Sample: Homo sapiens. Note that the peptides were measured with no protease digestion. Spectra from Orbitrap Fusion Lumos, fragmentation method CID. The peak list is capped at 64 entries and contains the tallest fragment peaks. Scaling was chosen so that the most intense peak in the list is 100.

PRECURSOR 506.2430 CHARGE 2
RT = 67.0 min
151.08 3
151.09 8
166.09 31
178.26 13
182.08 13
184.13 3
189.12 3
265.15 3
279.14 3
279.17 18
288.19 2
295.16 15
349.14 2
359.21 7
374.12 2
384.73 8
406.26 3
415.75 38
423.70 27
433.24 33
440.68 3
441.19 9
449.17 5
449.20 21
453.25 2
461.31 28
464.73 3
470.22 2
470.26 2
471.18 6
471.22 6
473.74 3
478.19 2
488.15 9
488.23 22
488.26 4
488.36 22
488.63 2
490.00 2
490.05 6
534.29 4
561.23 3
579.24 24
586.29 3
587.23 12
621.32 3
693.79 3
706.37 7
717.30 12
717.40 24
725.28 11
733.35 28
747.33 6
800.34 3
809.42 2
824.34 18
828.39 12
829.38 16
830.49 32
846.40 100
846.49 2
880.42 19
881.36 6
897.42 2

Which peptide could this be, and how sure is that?
EFNSTPAVF [0.99]

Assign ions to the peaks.
166.09,y1
265.15,y2
433.24,y4
478.19,b4
534.29,y5
561.23,b5-H2O
579.24,b5
621.32,y6
747.33,b7
828.39,b8-H2O
829.38,b8-NH3
846.40,b8

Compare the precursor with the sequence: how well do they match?
Error +0.5 ppm vs. calculated m/z 506.2427.